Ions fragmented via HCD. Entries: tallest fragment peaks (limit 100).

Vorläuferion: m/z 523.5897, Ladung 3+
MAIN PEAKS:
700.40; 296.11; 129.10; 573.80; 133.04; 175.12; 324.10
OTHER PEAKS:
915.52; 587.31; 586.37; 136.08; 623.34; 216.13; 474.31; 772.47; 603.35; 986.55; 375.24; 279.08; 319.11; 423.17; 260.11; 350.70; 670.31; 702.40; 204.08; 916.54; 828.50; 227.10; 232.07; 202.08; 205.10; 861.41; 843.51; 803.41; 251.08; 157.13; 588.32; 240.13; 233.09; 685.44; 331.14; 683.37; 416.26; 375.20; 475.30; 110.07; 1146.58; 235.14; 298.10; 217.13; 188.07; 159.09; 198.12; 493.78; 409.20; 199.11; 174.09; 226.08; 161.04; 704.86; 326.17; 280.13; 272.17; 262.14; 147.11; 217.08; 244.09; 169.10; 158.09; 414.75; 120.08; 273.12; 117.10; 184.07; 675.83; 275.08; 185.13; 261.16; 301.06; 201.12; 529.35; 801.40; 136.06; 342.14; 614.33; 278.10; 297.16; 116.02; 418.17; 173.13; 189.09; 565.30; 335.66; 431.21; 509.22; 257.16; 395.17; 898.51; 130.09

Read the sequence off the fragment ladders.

At charge 3+, a precursor m/z of 523.5897 gives a neutral mass of 1567.747 Da.

y fragments, read from the C-terminus, starting with one water and one proton (19.018):
y1 175.12: +156.10 = R
y3 375.24: +200.12 = a mass that would fit L/I + S, or T + V
y4 474.31: +99.07 = V
y5 603.35: +129.04 = E
y6 700.40: +97.05 = P
y7 828.50: +128.10 = K
y8 915.52: +87.02 = S
y9 986.55: +71.03 = A
y10 1146.58: +160.03 = C(+57.02)
Taking the last y ion from MH+ leaves 422.17 = a gap, left open

The b ladder begins at 1.007 (a proton) and is read from the N-terminus:
b2 324.10: +323.09 = a mass that would fit C(+57.02) + Y
b3 423.17: +99.07 = V

What the steps support is {323.09}VC(cam)ASKPEV{200.12}R; they leave the rest open.

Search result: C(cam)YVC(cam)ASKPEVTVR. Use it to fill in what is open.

323.09 = C(cam)Y (calculated 323.094)
200.12 = TV (calculated 200.116)
Peptide mass: 1567.749 Da (calculated).

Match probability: 99%
Explained peaks:
175.12	y1
375.24	y3
474.31	y4
603.35	y5
700.40	y6
350.70	y6^2
828.50	y7
414.75	y7^2
915.52	y8
986.55	y9
493.78	y9^2
1146.58	y10
573.80	y10^2
623.34	y11^2
704.86	y12^2
324.10	b2
423.17	b3
158.09	y1-NH3
257.16	y2-NH3
683.37	y6-NH3
898.51	y8-NH3
565.30	y10-NH3^2
614.33	y11-H2O^2
133.04	a1
296.11	a2
395.17	a3
173.13	internal VT-CO
198.12	internal SK-H2O
199.11	internal PE-CO
201.12	internal VT
204.08	internal C(cam)A-CO
216.13	internal SK
227.10	internal PE
232.07	internal C(cam)A
260.11	internal VC(cam)
319.11	internal C(cam)AS
326.17	internal PEV
331.14	internal VC(cam)A
418.17	internal VC(cam)AS
136.08	Y immonium